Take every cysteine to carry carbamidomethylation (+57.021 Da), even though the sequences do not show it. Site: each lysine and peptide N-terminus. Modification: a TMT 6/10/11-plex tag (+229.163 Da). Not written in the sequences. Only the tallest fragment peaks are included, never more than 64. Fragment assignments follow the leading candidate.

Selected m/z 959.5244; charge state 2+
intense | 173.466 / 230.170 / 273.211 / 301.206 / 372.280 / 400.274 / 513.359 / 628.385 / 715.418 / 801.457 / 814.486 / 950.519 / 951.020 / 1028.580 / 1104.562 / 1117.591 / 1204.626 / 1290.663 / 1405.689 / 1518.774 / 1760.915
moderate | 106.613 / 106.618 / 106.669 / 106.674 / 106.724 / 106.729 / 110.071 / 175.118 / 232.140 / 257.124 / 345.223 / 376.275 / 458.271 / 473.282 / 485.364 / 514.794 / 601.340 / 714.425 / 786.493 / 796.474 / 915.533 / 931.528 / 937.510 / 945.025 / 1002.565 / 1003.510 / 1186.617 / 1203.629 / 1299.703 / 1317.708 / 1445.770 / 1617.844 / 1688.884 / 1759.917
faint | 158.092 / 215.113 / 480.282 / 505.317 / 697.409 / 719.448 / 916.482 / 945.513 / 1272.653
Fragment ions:
| m/z | ion |
|---|---|
| 158.092 | y1-NH3+ |
| 175.118 | y1+ |
| 215.113 | y2-NH3+ |
| 230.170 | whole tag |
| 232.140 | y2+ |
| 257.124 | int QQ |
| 273.211 | a1+ |
| 301.206 | b1+ |
| 345.223 | y3+ |
| 372.280 | a2+ |
| 400.274 | b2+ |
| 473.282 | y4+ |
| 485.364 | a3+ |
| 513.359 | b3+ |
| 601.340 | y5+ |
| 628.385 | b4+ |
| 697.409 | b5-H2O+ |
| 714.425 | y6+ |
| 715.418 | b5+ |
| 786.493 | a6+ |
| 796.474 | b6-H2O+ |
| 801.457 | y7+ |
| 814.486 | b6+ |
| 915.533 | b7+ |
| 916.482 | y8+ |
| 950.519 | p-H2O++ |
| 951.020 | p-NH3++ |
| 1002.565 | b8+ |
| 1003.510 | y9+ |
| 1104.562 | y10+ |
| 1117.591 | b9+ |
| 1186.617 | b10-H2O+ |
| 1203.629 | y11+ |
| 1204.626 | b10+ |
| 1272.653 | y12-H2O+ |
| 1290.663 | y12+ |
| 1299.703 | b11-H2O+ |
| 1317.708 | b11+ |
| 1405.689 | y13+ |
| 1445.770 | b12+ |
| 1518.774 | y14+ |
| 1617.844 | y15+ |
Top hit: AVIDSVTSDSIQQIGR (confident, 99%)
Modified residues: only the fixed ones; Matched intensity: 83%; Bonds covered: 15 of 15; Source protein: Branched-chain amino acid aminotransferase-like protein (CTHT_0055720, G0SC31); Taxon: Chaetomium thermophilum; Residues whose order the peaks leave open: none

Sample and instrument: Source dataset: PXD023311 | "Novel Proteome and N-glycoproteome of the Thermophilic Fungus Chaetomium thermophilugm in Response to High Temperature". The analysed material came from Thermochaetoides thermophila. The sample: strain: CGMCC 3.17990; material: mycelium; medium: CCM medium; time: 3 days growth; temperature: 30, 50 and 55 °C mixed in one TMT set; fraction: 4. Enzymatic digestion was performed using trypsin. Acquired on Q Exactive Plus with HCD.